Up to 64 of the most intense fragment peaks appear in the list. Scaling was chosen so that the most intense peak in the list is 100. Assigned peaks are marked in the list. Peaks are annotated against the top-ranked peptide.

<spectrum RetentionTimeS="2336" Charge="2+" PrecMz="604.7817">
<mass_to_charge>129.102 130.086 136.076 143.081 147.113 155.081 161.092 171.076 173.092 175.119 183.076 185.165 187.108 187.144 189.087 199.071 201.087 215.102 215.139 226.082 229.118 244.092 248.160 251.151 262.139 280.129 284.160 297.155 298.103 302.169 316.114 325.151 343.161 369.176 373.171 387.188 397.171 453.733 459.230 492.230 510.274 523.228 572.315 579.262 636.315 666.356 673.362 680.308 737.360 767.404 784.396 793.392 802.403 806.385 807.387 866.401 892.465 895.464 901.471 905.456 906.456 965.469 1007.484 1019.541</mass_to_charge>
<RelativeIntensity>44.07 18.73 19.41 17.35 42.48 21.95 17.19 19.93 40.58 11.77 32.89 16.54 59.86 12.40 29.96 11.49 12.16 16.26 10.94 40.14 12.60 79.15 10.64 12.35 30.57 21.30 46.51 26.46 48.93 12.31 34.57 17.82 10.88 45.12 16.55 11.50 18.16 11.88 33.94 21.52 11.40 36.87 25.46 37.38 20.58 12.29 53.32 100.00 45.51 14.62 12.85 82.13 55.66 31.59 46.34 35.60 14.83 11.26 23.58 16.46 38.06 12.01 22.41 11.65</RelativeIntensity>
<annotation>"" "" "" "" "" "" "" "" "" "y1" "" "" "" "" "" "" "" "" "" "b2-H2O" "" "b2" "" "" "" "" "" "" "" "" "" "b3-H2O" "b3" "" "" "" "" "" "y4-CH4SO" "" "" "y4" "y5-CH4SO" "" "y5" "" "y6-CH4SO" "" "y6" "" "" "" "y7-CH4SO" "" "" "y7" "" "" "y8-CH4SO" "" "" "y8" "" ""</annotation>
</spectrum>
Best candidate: ENVETLSNM[+15.9949]R
P(correct): 0.99
Close rivals: none found
Modified residues: oxidation on M9 | Precursor mass error: -1.2 ppm | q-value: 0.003 | Measured neutral mass: 1207.549 Da

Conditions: Derived from Marchantia polymorpha. Digestion was done with trypsin. Note that the data were acquired on Orbitrap Exploris 480 with HCD fragmentation.